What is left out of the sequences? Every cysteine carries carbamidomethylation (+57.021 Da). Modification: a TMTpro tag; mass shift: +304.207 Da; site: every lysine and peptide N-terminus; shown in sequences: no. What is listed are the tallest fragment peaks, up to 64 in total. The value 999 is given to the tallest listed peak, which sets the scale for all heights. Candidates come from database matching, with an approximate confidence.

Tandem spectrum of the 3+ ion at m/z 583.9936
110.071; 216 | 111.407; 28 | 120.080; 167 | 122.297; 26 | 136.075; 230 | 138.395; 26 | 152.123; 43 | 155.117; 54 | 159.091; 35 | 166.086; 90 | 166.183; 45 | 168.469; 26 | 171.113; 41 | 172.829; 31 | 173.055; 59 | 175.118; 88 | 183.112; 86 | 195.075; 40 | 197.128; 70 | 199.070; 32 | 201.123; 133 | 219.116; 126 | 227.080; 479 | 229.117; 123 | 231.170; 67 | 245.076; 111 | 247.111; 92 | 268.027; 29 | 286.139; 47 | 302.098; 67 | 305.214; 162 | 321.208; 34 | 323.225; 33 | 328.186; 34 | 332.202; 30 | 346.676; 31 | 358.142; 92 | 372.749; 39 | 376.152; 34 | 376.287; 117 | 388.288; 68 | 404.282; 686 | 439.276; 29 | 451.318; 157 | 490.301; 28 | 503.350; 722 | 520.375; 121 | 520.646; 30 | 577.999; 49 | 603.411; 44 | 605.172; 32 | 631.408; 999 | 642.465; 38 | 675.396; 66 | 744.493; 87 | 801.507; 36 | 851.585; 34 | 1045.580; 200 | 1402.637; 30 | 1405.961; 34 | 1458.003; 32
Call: VVQLGDEVEVM(+15.99)VL
Chance of being right: 99%
Chemical formula: C71[13C]7H133N15[15N]2O25S; Precursor mass error: +2.0 ppm; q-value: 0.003; Order not shown by the fragments: D6-E7, V8-M11, V12-L13
Labelled peaks:
110.071; 216 ? | 111.407; 28 ? | 120.080; 167 ? | 122.297; 26 ? | 136.075; 230 ? | 138.395; 26 ? | 152.123; 43 ? | 155.117; 54 ? | 159.091; 35 ? | 166.086; 90 ? | 166.183; 45 ? | 168.469; 26 ? | 171.113; 41 internal LG | 172.829; 31 ? | 173.055; 59 internal GD | 175.118; 88 ? | 183.112; 86 ? | 195.075; 40 ? | 197.128; 70 ? | 199.070; 32 ? | 201.123; 133 internal EV-CO | 219.116; 126 internal VM(+15.99)-CO | 227.080; 479 ? | 229.117; 123 internal EV | 231.170; 67 y_2 | 245.076; 111 internal DE | 247.111; 92 internal VM(+15.99) | 268.027; 29 ? | 286.139; 47 internal LGD | 302.098; 67 internal GDE | 305.214; 162 intact tag | 321.208; 34 ? | 323.225; 33 ? | 328.186; 34 internal VEV | 332.202; 30 ? | 346.676; 31 ? | 358.142; 92 internal EVM(+15.99)-H2O | 372.749; 39 ? | 376.152; 34 internal EVM(+15.99) | 376.287; 117 a_1 | 388.288; 68 ? | 404.282; 686 b_1 | 439.276; 29 ? | 451.318; 157 ? | 490.301; 28 ? | 503.350; 722 b_2 | 520.375; 121 ? | 520.646; 30 ? | 577.999; 49 ? | 603.411; 44 a_3 | 605.172; 32 ? | 631.408; 999 b_3 | 642.465; 38 ? | 675.396; 66 ? | 744.493; 87 b_4 | 801.507; 36 b_5 | 851.585; 34 ? | 1045.580; 200 b_7 | 1402.637; 30 ? | 1405.961; 34 ? | 1458.003; 32 ?

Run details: Protease: trypsin. Tandem mass spectra were obtained on Orbitrap Exploris 480. Fragment peaks have been charge-reduced to 1+ wherever their charge could be determined.